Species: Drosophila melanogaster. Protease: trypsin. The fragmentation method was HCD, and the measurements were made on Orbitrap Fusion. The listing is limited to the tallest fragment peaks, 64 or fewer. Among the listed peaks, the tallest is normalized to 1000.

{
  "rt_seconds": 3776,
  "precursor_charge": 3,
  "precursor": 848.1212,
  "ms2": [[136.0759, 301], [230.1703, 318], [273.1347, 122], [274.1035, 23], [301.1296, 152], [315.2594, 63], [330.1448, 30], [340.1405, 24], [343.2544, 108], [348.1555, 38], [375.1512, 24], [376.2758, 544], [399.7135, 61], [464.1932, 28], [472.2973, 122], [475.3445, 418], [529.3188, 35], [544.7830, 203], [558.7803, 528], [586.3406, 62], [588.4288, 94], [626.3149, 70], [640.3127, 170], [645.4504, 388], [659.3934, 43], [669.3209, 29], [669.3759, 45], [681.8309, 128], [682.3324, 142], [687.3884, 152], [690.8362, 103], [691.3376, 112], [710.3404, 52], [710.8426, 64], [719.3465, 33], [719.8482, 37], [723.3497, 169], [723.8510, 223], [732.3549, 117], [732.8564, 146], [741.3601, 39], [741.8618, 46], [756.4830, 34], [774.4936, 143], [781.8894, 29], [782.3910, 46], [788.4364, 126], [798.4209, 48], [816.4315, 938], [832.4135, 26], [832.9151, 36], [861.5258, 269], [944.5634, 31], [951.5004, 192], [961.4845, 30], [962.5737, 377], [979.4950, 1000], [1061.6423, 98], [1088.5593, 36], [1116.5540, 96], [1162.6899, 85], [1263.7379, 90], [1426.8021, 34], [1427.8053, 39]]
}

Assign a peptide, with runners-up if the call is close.
1) [TMT6plex]-IEGGTEYHYTTVTSEGIVK[TMT6plex] (confident)

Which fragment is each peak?
ion	m/z
y1+	376.28
y2+	475.34
y3+	588.43
y4+	645.45
y5+	774.49
y6+	861.53
y7+	962.57
y8+	1061.64
y9+	1162.69
y10+	1263.74
y11+	1426.80
b1+	343.25
b2+	472.30
b3+	529.32
b4+	586.34
b5+	687.39
b6+	816.43
b7+	979.50
b8+	1116.55
b8++	558.78
b9++	640.31
b10++	690.84
b11++	741.36
y5-H2O+	756.48
y7-H2O+	944.56
b5-H2O+	669.38
b6-H2O+	798.42
b7-H2O+	961.48
b10-H2O++	681.83
b11-H2O++	732.35
b12-H2O++	781.89
b13-H2O++	832.41
a1+	315.26
a5+	659.39
a6+	788.44
a7+	951.50
a8+	1088.56
int(YH-CO)	273.13
int(SEG)	274.10
int(YH)	301.13
int(TSEG)	375.15
int(YHY)	464.19
immonium Y	136.08
whole tag	230.17
b10-H2O++ iso1	682.33
b10++ iso1	691.34
b11-H2O++ iso1	732.86
b11++ iso1	741.86
b12-H2O++ iso1	782.39
b13-H2O++ iso1	832.92
y11+ iso1	1427.81

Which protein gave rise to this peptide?
Uncharacterized protein, isoform B (CG9480, A0A0B4LH29), residues 345 to 363 (other genes whose proteins hold it: 1).